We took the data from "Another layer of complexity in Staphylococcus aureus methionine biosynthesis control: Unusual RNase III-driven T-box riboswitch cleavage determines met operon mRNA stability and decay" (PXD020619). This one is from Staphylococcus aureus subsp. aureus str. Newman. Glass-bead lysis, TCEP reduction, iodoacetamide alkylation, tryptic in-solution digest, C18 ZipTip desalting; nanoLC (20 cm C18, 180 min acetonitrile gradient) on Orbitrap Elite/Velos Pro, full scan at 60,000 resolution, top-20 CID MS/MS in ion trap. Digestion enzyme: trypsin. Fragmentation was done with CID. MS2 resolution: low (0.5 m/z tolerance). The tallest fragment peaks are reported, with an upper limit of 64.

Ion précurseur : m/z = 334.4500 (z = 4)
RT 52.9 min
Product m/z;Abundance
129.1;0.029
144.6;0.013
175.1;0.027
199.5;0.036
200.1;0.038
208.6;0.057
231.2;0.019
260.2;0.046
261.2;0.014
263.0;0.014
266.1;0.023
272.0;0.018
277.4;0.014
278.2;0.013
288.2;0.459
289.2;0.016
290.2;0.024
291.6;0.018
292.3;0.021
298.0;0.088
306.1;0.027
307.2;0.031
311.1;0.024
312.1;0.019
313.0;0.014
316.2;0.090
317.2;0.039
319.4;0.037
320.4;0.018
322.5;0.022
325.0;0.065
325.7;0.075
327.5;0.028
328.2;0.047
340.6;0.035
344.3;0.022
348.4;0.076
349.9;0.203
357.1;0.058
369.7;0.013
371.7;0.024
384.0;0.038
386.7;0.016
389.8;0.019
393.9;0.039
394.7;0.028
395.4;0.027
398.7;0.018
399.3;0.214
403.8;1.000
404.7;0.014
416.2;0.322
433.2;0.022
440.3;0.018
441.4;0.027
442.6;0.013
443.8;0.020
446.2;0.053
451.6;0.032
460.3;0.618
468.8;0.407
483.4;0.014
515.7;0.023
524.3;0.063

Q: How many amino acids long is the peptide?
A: It has 11 residues.

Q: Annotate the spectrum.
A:
175.1	y1
288.2	y2
349.9	b9 3+
399.3	y3-NH3
403.8	b7 2+
416.2	y3
460.3	b8 2+

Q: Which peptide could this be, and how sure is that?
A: KKLSEYGLQLR
Certainty: 0.98
Next best: none in contention

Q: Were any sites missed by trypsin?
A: Yes, 2: after K1 and K2.

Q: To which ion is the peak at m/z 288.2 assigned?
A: The ion y2 gives the peak at m/z 288.2; it corresponds to the last 2 residues (LR), charge 1+.